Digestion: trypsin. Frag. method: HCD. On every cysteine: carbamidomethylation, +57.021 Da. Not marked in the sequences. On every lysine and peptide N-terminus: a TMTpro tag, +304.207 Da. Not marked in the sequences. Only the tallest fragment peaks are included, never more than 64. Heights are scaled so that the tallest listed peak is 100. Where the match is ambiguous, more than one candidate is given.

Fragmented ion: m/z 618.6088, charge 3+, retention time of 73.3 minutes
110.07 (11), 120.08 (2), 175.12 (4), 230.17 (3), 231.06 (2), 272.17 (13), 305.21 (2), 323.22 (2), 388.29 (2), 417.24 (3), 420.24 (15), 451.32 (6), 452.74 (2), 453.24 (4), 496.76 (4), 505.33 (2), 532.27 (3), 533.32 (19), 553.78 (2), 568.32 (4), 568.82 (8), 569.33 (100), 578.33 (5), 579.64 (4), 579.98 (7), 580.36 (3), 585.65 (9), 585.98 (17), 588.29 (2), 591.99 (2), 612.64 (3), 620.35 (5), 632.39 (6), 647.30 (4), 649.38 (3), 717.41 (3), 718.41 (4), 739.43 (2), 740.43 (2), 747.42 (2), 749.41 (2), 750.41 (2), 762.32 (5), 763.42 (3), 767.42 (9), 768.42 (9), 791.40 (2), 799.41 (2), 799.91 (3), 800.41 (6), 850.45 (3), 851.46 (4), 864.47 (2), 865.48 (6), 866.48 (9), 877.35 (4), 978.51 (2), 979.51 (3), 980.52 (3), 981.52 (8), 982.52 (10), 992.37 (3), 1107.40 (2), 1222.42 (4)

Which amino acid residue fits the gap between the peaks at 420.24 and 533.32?
Peak-to-peak difference 113.08; matches leucine or isoleucine (L/I), residue mass 113.08.

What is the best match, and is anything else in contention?
DIVDDDDDDDLER
Confidence: secure, 99%

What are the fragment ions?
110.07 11 unassigned
120.08 2 unassigned
175.12 4 y1
230.17 3 unassigned
231.06 2 unassigned
272.17 13 unassigned
305.21 2 cleaved tag
323.22 2 unassigned
388.29 2 unassigned
417.24 3 y3
420.24 15 b1
451.32 6 unassigned
452.74 2 unassigned
453.24 4 unassigned
496.76 4 unassigned
505.33 2 a2
532.27 3 y4
533.32 19 b2
553.78 2 unassigned
568.32 4 unassigned
568.82 8 unassigned
569.33 100 unassigned
578.33 5 unassigned
579.64 4 unassigned
579.98 7 unassigned
580.36 3 unassigned
585.65 9 unassigned
585.98 17 unassigned
588.29 2 unassigned
591.99 2 unassigned
612.64 3 unassigned
620.35 5 unassigned
632.39 6 b3
647.30 4 y5
649.38 3 unassigned
717.41 3 unassigned
718.41 4 unassigned
739.43 2 unassigned
740.43 2 unassigned
747.42 2 b4
749.41 2 unassigned
750.41 2 unassigned
762.32 5 y6
763.42 3 unassigned
767.42 9 unassigned
768.42 9 unassigned
791.40 2 unassigned
799.41 2 unassigned
799.91 3 unassigned
800.41 6 unassigned
850.45 3 unassigned
851.46 4 unassigned
864.47 2 unassigned
865.48 6 unassigned
866.48 9 unassigned
877.35 4 y7
978.51 2 unassigned
979.51 3 unassigned
980.52 3 unassigned
981.52 8 unassigned
982.52 10 unassigned
992.37 3 y8
1107.40 2 y9
1222.42 4 y10

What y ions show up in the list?
y1, y3, y4, y5, y6, y7, y8, y9 and y10.

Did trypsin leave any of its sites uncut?
There are none.

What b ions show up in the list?
b1, b2, b3 and b4.

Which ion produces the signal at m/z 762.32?
The peak at m/z 762.32 is y6: the last 6 residues (DDDLER), charge 1+.